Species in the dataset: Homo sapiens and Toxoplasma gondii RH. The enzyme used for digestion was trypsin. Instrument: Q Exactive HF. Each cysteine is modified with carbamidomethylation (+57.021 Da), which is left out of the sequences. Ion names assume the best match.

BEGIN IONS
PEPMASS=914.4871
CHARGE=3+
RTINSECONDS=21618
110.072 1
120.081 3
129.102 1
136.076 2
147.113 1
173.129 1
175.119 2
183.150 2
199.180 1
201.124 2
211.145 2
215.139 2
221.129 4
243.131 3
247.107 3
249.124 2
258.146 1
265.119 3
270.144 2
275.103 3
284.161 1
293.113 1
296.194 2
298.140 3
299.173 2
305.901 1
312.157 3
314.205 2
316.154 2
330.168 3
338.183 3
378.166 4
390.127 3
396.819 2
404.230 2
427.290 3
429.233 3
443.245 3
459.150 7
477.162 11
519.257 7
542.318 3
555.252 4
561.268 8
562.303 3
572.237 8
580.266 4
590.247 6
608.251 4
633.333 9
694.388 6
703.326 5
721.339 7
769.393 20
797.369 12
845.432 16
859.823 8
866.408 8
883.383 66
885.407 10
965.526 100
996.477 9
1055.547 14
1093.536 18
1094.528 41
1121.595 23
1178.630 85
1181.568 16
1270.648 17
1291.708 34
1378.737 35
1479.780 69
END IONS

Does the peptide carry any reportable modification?
None.

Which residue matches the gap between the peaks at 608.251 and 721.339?
They sit 113.088 apart, and that matches leucine or isoleucine (L/I) (residue mass 113.084).

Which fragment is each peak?
147.113 y1 +K, 404.230 y3 +AW, 519.257 y4 +D, 769.393 y6 +HI, 965.526 y8 +PV, 1121.595 y10 +GV, 1178.630 y11 +G, 1291.708 y12 +L, 1378.737 y13 +S, 1479.780 y14 +T, 293.113 b2 +EY, 608.251 b5 +DSL, 721.339 b6 +L, 1055.547 b20^2+, 129.102 y1-H2O, 275.103 b2-H2O, 390.127 b3-H2O, 477.162 b4-H2O, 590.247 b5-H2O, 703.326 b6-H2O, 265.119 a2, 173.129 SL-CO internal, 201.124 SL internal, 258.146 SLG internal, 296.194 VPV internal, 314.205 SLL internal, 427.290 SLLL internal, 429.233 DSLL internal, 443.245 LLDT internal, 633.333 PVHIDA internal, 110.072 imm H, 136.076 imm Y

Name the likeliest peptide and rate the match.
EYDSLLLLDTVTSLGGVPVHIDAWK 0.99

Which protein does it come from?
alanine--glyoxylate transaminase (TGVEG_239530, A0A125YP20, Toxoplasma gondii), residues 175 to 199 (other genes whose proteins hold it: 1).

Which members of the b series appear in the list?
b2, b5, b6 and b20.

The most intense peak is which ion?
m/z 965.526 corresponds to y8, i.e. the last 8 residues (PVHIDAWK), charge 1+.